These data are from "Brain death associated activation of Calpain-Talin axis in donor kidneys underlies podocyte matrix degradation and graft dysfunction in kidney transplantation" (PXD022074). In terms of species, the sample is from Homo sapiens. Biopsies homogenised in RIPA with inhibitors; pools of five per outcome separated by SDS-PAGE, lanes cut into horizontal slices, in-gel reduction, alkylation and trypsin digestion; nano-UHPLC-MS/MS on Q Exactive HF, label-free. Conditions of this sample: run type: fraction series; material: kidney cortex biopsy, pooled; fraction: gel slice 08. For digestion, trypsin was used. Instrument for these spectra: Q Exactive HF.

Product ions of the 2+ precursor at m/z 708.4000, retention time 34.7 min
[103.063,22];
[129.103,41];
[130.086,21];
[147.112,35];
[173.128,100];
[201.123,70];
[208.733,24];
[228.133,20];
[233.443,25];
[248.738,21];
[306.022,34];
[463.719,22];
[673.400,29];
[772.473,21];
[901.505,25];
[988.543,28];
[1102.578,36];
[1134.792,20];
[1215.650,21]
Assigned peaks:
147.112  y1 +K
673.400  y5
772.473  y6 +V
901.505  y7 +E
988.543  y8 +S
1102.578  y9 +N
1215.650  y10 +L
201.123  b2 +TV
129.103  y1-H2O
130.086  y1-NH3
173.128  a2
228.133  int. LN
Peptide matches:
- TVLNSEVLEQRK [99%]
Modified residues: none
Error: +5.3 ppm
Share of listed intensity explained: 73%
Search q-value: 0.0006
From protein: Shootin-1 (SHTN1, A0MZ66)
Precursor neutral mass: 1414.785 Da